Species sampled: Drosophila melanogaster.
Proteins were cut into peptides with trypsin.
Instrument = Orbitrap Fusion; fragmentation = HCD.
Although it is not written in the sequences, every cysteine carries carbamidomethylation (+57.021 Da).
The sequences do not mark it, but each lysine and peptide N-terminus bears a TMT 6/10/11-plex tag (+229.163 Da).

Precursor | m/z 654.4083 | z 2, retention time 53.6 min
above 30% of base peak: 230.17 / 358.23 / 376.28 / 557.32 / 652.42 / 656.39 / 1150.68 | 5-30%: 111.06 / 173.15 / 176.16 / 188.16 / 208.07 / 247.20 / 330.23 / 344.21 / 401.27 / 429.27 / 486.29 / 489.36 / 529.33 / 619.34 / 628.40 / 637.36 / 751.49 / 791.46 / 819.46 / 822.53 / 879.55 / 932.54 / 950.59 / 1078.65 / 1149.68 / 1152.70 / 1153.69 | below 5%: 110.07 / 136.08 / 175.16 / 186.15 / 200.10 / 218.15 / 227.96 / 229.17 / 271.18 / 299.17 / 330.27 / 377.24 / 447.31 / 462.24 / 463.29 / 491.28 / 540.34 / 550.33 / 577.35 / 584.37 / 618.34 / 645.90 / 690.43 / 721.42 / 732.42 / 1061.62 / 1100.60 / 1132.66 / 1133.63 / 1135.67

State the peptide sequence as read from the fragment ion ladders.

The precursor appears at m/z 654.4083 with charge 2+; its neutral mass is 1306.802 Da.

Series: y; read from: C-terminus; start: water plus a proton (19.018):
y1 376.28: +357.26 = K(+229.16)
y2 489.36: +113.08 = L/I
y3 652.42: +163.06 = Y
y4 751.49: +99.07 = V
y5 822.53: +71.04 = A
y6 879.55: +57.02 = G
y7 950.59: +71.04 = A
The gap from the last y ion to the whole peptide (MH+) is 357.22, which corresponds to Q with the terminal +229.16

b series | from N-terminus | start H+ (1.007):
b1 358.23: +357.22 = Q with the terminal +229.16
b2 429.27: +71.04 = A
b3 486.29: +57.02 = G
b4 557.32: +71.03 = A
b5 656.39: +99.07 = V
b6 819.46: +163.07 = Y
b7 932.54: +113.08 = L/I
MH+ - H2O - last b ion: 357.26 = K(+229.16)

The matched sequence, QAGAVYLK, has a theoretical mass of 1306.801 Da. The masses do not tell L from I, so that choice is not read from the ladders.

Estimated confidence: 0.99
What each peak is: 136.08 = immonium Y, 200.10 = int(AGA), 230.17 = whole tag, 299.17 = int(AGAV), 330.23 = a1, 358.23 = b1, 376.28 = y1, 401.27 = a2, 429.27 = b2, 486.29 = b3, 489.36 = y2, 529.33 = a4, 557.32 = b4, 628.40 = a5, 645.90 = precursor-NH3^2+, 652.42 = y3, 656.39 = b5, 751.49 = y4, 791.46 = a6, 819.46 = b6, 822.53 = y5, 879.55 = y6, 932.54 = b7, 950.59 = y7